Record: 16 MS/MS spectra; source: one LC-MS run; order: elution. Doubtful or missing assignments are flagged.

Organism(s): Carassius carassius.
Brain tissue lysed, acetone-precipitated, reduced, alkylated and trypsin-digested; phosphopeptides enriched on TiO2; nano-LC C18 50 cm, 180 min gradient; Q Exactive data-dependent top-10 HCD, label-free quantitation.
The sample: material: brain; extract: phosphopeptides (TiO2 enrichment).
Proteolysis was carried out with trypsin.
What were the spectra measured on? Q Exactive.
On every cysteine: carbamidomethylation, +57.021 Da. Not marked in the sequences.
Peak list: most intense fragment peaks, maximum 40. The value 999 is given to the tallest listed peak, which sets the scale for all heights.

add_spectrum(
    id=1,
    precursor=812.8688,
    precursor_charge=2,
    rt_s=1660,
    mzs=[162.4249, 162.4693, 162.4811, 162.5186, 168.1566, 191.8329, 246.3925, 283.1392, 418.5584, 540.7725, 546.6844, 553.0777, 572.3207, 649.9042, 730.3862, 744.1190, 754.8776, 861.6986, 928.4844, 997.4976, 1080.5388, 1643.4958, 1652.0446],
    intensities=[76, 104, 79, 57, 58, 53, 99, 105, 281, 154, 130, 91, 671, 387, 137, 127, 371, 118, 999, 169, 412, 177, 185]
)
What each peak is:
  572.32 y5
  730.39 y7
  928.48 y9
  997.50 y10-H3PO4
  283.14 b4-H2O
Peptide: GGSVQTS(ph)PTGTPVNSR
Certainty: very likely
Lower-ranked matches: none close
Share of listed intensity explained: 41%

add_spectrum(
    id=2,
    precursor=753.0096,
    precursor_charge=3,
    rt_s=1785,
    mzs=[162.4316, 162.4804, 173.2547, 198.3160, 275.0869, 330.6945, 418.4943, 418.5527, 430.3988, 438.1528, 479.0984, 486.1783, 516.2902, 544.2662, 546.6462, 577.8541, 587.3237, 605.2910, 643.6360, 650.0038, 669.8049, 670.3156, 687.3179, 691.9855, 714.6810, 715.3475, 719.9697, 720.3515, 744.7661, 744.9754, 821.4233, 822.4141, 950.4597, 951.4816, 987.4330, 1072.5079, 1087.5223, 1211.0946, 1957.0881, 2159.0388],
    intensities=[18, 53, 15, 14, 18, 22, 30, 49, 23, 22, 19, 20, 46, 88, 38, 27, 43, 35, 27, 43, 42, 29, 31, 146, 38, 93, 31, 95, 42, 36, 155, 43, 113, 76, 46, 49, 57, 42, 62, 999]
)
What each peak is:
  516.29 y5
  587.32 y6
  821.42 y8
  950.46 y9
  1087.52 y10
  544.27 y10 2+
  1072.51 b10-H3PO4
  605.29 b11-H3PO4 2+
  669.80 b12-H3PO4 2+
  720.35 precursor-H3PO4 3+
Peptide: LTGHHETS(ph)NIHEFSAGVANR
Certainty: toss-up
Lower-ranked matches: LTGHHET(ph)SNIHEFSAGVANR, long shot; LT(ph)GHHETSNIHEFSAGVANR, long shot
These differ only in where the modification sits.

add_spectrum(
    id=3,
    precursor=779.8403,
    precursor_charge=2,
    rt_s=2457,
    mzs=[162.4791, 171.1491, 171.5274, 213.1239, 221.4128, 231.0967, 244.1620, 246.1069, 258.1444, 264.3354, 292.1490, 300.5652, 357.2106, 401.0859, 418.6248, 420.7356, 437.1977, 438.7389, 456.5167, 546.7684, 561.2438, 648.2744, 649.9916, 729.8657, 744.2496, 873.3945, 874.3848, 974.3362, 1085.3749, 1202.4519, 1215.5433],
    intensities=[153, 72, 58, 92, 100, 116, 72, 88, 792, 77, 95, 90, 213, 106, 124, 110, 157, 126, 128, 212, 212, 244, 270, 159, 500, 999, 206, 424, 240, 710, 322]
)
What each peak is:
  244.16 y2
  744.25 y6
  974.34 y8
  1202.45 y10
  258.14 b3
  357.21 b4
  1085.37 y9-H2O
  231.10 ET internal
Peptide: TGVVVETEGDM(ox)T(ph)PK
Certainty: very likely
Lower-ranked matches: none close
Share of listed intensity explained: 42%

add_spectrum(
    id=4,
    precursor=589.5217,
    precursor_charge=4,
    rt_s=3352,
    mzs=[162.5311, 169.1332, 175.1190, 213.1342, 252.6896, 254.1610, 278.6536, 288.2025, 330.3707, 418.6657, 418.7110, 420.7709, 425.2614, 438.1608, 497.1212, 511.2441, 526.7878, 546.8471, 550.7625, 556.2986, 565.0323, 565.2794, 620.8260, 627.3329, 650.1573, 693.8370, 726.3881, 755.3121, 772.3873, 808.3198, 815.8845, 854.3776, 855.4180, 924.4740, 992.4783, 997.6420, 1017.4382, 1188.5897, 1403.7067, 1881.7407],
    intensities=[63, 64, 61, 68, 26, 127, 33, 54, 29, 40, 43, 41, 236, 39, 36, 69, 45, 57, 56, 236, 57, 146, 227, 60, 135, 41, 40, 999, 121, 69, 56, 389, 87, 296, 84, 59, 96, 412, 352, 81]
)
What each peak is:
  175.12 y1
  288.20 y2
  425.26 y3
  213.13 y3 2+
  556.30 y4
  278.65 y4 2+
  627.33 y5
  254.16 b2
  511.24 b4
  755.31 b6
  854.38 b7
  1017.44 b8
  808.32 b13 2+
  924.47 y8-H3PO4
  526.79 y9-H3PO4 2+
  620.83 y11-H3PO4 2+
  1403.71 y12-H3PO4
  815.88 b14-H3PO4 2+
  565.03 precursor-H3PO4 4+
  565.28 precursor-H3PO4 4+ iso1
Peptide: RPPCEDVYSTKS(ph)DLAMHIR
Certainty: very likely
Lower-ranked matches: none close
Share of listed intensity explained: 70%

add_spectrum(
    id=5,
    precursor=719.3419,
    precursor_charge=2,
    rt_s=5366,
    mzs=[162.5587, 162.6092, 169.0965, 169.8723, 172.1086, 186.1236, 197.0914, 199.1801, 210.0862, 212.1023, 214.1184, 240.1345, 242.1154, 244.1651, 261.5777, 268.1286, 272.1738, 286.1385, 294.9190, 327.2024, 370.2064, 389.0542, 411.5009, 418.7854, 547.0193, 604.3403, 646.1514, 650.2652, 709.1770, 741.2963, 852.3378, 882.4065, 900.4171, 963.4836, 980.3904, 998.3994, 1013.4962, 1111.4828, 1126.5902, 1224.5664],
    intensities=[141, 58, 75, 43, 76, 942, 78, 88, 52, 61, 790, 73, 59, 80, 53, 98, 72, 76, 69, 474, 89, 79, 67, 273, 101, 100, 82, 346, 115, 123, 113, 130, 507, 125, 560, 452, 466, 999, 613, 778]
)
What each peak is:
  244.17 y2
  741.30 y6
  998.40 y8
  1111.48 y9
  1224.57 y10
  214.12 b2
  327.20 b3
  370.21 y4-H3PO4
  900.42 y8-H3PO4
  980.39 y8-H2O
  1013.50 y9-H3PO4
  1126.59 y10-H3PO4
  197.09 b2-NH3
  186.12 a2
Peptide: NVIIEQSWGS(ph)PK
Certainty: very likely
Lower-ranked matches: none close
Share of listed intensity explained: 73%

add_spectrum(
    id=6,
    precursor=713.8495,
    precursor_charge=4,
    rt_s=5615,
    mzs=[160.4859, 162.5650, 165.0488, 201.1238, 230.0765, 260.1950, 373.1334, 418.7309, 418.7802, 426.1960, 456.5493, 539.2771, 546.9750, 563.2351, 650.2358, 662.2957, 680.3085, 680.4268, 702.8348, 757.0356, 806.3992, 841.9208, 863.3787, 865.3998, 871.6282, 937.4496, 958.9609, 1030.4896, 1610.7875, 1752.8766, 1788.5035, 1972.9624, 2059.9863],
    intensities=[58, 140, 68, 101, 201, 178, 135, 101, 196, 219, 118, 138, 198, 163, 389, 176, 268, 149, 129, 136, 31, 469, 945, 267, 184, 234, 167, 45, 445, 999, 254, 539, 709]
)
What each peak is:
  260.20 y2
  1610.79 y13
  1752.88 y15
  1972.96 y17
  2059.99 y18
  1030.49 y18 2+
  680.31 b6
  937.45 b9
  563.24 b5-H2O
  662.30 b6-H2O
  201.12 VT internal
  373.13 AADD internal
Peptide: RGS(ph)VTVLSGYAADDITHCIRPQDIK
Certainty: very likely
Lower-ranked matches: none close
Share of listed intensity explained: 47%

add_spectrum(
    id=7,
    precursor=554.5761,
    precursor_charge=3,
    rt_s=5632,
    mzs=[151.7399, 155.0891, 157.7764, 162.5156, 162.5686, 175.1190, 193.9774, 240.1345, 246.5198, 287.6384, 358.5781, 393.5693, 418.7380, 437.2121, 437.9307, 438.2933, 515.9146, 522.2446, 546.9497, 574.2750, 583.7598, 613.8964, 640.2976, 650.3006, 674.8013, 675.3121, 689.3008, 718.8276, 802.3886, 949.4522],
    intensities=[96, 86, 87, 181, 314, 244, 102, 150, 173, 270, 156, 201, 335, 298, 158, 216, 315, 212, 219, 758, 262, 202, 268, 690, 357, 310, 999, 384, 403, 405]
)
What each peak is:
  175.12 y1
  437.21 y3
  574.28 y4
  287.64 y4 2+
  689.30 y5
  802.39 y6
  949.45 y7
  583.76 y9 2+
  640.30 y10 2+
  674.80 y11-H3PO4 2+
Peptide: KSS(ph)LGCFLDHFDR
Certainty: toss-up
Lower-ranked matches: KS(ph)SLGCFLDHFDR, long shot
These differ only in where the modification sits.

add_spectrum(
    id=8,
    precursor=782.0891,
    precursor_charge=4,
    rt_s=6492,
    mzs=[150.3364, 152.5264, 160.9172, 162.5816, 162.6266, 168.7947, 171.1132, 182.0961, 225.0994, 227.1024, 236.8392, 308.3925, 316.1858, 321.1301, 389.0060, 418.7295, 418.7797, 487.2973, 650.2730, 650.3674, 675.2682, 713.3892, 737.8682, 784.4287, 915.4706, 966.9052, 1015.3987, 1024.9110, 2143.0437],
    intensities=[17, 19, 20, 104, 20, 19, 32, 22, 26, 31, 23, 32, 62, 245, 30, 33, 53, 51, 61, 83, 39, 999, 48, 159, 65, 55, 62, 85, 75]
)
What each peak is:
  487.30 y4
  713.39 y6
  784.43 y7
  915.47 y8
  1015.40 b8-H2O
  227.10 PE internal
Peptide: ES(ph)IDHENKAYSFCGTVEYMAPEVVNR
Certainty: long shot
Lower-ranked matches: ESIDHENKAYS(ph)FCGTVEYMAPEVVNR, long shot; ESIDHENKAY(ph)SFCGTVEYMAPEVVNR, long shot; ESIDHENKAYSFCGT(ph)VEYMAPEVVNR, long shot
These differ only in where the modification sits.

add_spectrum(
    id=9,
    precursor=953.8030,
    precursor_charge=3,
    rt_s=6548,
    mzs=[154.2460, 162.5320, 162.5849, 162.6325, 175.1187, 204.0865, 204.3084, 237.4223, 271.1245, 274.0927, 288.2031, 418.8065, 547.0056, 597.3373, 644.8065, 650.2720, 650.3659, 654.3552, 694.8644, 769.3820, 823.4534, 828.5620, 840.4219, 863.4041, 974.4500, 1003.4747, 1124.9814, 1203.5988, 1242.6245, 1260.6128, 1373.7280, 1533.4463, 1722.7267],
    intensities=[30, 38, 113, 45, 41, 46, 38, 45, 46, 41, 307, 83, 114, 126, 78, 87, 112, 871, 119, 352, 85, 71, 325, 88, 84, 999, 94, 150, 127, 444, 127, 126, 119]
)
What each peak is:
  175.12 y1
  288.20 y2
  597.34 y5
  654.36 y6
  769.38 y7
  840.42 y8
  1003.47 y9
  1203.60 y11
  1260.61 y12
  823.45 b8
  1242.62 y12-H2O
  694.86 b14-H3PO4 2+
  863.40 b17-H2O 2+
Peptide: KAPTPTQVS(ph)PQEAAIGSIYADGPPDIR
Certainty: likely
Lower-ranked matches: KAPT(ph)PTQVSPQEAAIGSIYADGPPDIR, long shot
These differ only in where the modification sits.

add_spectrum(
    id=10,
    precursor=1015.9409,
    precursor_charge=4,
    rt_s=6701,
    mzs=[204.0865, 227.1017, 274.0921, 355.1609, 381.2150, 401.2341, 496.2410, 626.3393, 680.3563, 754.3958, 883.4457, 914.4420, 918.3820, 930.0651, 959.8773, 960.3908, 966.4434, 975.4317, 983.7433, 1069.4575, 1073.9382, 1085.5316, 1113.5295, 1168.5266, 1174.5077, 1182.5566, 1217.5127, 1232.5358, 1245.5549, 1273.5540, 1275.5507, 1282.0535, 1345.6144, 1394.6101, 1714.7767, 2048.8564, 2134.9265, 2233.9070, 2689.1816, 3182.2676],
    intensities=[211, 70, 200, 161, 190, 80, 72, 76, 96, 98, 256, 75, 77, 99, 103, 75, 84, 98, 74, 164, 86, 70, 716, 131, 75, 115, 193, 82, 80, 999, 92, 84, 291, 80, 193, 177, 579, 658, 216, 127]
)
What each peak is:
  381.22 y3
  496.24 y4
  680.36 y6
  959.88 y16 2+
  1073.94 y18 2+
  2233.91 y19
  1217.51 y21 2+
  1394.61 y24 2+
  930.07 y24 3+
  401.23 b3
  626.34 b5
  754.40 b6
  883.45 b7
  1113.53 b9
  1273.55 b10
  1714.78 b14
  975.43 y17-H3PO4 2+
  1168.53 y21-H3PO4 2+
  1232.54 y22-H3PO4 2+
  1345.61 y24-H3PO4 2+
  1085.53 a9
  227.10 PE internal
  355.16 PEQ internal
Peptide: LRMPQQETECPEQSLSVECGQES(ph)PEHSFALDFSK
Certainty: toss-up
Lower-ranked matches: LRMPQQETECPEQSLSVECGQESPEHS(ph)FALDFSK, long shot
These differ only in where the modification sits.

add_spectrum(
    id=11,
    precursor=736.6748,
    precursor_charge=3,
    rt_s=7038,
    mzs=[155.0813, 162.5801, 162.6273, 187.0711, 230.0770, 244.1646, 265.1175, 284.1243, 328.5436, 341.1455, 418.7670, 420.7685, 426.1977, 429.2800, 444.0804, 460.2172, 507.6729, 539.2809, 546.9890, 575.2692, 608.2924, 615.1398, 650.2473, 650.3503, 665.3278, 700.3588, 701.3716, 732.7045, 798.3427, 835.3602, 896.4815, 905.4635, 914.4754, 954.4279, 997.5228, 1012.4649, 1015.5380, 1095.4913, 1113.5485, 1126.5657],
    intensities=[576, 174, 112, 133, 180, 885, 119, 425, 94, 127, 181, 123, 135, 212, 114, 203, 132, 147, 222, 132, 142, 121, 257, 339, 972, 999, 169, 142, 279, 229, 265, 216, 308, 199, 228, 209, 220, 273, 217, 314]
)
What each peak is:
  244.16 y2
  429.28 y4
  798.34 y7
  1012.46 y9
  155.08 b2
  284.12 b3
  341.15 b4
  1095.49 b10
  700.36 y7-H3PO4
  1015.54 y10-H3PO4
  954.43 y17-NH3 2+
  835.36 b8-H2O
  187.07 EG internal
  265.12 TY internal
Peptide: GPEGFTTYLETTLSS(ph)DGKPK
Certainty: likely
Lower-ranked matches: GPEGFTTYLETTLS(ph)SDGKPK, long shot
These differ only in where the modification sits.

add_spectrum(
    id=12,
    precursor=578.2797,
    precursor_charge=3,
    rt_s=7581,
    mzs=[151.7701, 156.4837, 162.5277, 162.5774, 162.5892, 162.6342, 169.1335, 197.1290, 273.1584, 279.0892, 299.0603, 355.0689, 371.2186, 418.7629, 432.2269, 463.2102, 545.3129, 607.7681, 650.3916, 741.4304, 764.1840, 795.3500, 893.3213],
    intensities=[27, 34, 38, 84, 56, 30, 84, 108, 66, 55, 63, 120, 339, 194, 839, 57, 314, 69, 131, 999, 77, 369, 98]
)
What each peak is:
  432.23 y4
  545.31 y5
  273.16 y5 2+
  741.43 y7
  371.22 y7 2+
  893.32 b8
  795.35 b8-H3PO4
  169.13 VP-CO internal
  197.13 VP internal
Peptide: EAS(ph)PIDEAVPVLPMGK
Certainty: very likely
Lower-ranked matches: none close
Share of listed intensity explained: 76%

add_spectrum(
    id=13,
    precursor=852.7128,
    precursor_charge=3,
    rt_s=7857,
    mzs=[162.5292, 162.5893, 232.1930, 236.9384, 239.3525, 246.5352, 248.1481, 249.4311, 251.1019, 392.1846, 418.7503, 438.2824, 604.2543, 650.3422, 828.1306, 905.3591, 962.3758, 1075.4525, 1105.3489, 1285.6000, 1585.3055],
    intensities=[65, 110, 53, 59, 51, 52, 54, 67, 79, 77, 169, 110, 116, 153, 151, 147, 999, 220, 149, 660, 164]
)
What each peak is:
  905.36 y7
  962.38 y8
  1075.45 y9
  1285.60 y11
  392.18 b3
  604.25 b5-H2O
  251.10 a2
Peptide: DYITEVVGCSM(ox)PLIGDQQDEDR
Certainty: toss-up
Lower-ranked matches: none close

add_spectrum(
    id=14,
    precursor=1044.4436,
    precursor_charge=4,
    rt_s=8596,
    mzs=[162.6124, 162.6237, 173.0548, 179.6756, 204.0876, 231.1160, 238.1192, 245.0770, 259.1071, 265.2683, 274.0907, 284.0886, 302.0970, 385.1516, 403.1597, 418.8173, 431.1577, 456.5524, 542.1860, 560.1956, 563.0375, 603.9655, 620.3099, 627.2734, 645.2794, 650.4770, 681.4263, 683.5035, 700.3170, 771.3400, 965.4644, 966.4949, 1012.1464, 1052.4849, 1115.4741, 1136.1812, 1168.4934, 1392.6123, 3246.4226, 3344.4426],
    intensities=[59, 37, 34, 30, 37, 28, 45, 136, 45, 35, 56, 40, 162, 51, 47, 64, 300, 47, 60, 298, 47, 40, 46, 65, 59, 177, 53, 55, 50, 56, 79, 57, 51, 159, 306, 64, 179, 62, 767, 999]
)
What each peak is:
  965.46 y10
  1052.48 y11
  3344.44 y31
  1115.47 y31 3+
  259.11 b2
  431.16 b4
  560.20 b5
  3246.42 y31-H3PO4
  542.19 b5-H2O
  231.12 a2
  403.16 a4
  173.05 GD internal
  245.08 DE internal
  284.09 GDE-H2O internal
  302.10 GDE internal
Peptide: (pyro)-QFGDEIGTPASTGFEYSSFKDEHS(ph)PVMDSPFSSSGGQAK
Certainty: long shot
Lower-ranked matches: (pyro)-QFGDEIGT(ph)PASTGFEYSSFKDEHSPVMDSPFSSSGGQAK, long shot; (pyro)-QFGDEIGTPASTGFEY(ph)SSFKDEHSPVMDSPFSSSGGQAK, long shot; (pyro)-QFGDEIGTPASTGFEYS(ph)SFKDEHSPVMDSPFSSSGGQAK, long shot
These differ only in where the modification sits.

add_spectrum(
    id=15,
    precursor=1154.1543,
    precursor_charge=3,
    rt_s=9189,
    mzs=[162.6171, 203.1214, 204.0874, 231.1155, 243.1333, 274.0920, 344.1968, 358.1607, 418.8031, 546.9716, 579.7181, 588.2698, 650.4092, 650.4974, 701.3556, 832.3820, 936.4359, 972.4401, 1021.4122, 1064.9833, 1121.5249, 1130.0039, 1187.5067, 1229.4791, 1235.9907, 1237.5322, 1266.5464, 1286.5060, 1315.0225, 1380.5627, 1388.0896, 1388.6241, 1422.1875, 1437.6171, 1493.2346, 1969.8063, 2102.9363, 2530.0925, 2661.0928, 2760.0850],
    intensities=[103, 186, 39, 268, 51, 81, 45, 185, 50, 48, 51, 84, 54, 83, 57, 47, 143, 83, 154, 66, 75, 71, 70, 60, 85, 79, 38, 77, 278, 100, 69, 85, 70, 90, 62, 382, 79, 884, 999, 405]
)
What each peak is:
  1969.81 y15
  1235.99 y19 2+
  1286.51 y20 2+
  1315.02 y21 2+
  2760.09 y22
  1380.56 y22 2+
  231.12 b2
  344.20 b3
  588.27 b5
  701.36 b6
  832.38 b7
  1064.98 y17-H3PO4 2+
  1237.53 y20-H3PO4 2+
  1388.09 y23-H3PO4 2+
  972.44 b9-H2O
  203.12 a2
  358.16 LED internal
Peptide: MVLEDIMGTDEWAPLDEQT(ph)ETEEEERER
Certainty: likely
Lower-ranked matches: MVLEDIMGTDEWAPLDEQTET(ph)EEEERER, long shot
These differ only in where the modification sits.

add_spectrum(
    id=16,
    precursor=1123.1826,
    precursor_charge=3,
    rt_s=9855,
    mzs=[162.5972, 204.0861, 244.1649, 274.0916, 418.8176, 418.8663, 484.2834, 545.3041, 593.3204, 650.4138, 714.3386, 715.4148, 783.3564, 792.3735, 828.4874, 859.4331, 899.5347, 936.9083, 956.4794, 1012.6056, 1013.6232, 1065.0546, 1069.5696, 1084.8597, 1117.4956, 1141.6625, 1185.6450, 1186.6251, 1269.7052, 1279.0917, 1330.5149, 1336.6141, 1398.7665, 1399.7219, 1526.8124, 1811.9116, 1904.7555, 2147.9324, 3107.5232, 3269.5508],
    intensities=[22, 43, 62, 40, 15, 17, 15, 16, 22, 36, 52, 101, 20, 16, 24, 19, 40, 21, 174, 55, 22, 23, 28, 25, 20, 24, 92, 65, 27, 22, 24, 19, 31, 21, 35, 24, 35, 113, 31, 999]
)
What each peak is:
  545.30 y5
  715.41 y7
  828.49 y8
  899.53 y9
  1012.61 y10
  1141.66 y11
  1269.71 y13
  1398.77 y14
  1526.81 y15
  484.28 b4
  714.34 b6
  783.36 b7-H3PO4
  1330.51 b12-H3PO4
  1117.50 precursor-NH3 3+
Peptide: VRLDDDS(ph)DEDGMKGEVQEGAELAIGLVEAAR
Certainty: very likely
Lower-ranked matches: none close
Share of listed intensity explained: 19%